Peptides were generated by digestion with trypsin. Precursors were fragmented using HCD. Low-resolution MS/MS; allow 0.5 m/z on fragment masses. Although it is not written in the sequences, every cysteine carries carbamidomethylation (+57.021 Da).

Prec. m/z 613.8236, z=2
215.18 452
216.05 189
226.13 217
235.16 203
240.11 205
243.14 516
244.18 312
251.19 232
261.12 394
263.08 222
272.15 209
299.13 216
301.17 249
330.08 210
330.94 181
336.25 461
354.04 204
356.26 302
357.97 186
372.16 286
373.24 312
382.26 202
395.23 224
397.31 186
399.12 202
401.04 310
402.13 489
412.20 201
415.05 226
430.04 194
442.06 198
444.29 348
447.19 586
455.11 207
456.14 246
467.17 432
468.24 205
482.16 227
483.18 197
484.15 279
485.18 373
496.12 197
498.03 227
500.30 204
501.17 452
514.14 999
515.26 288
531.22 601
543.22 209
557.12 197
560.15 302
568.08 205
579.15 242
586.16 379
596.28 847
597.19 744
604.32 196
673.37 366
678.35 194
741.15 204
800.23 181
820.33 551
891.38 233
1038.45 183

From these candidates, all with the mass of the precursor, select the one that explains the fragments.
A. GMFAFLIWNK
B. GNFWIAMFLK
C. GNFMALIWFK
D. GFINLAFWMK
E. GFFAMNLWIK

The answer is A, GMFAFLIWNK. A count of matched b and y ions gives 8 for A, 2 for B, 2 for C, 1 for D and 1 for E.

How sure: 0.99
Peak labels: 447.19 [y3], 820.33 [y6], 243.14 [y2-H2O], 336.25 [b3], 261.12 [y2], 673.37 [y5], 560.15 [y4], 891.38 [y7], 543.22 [y4-NH3], 1038.45 [y8]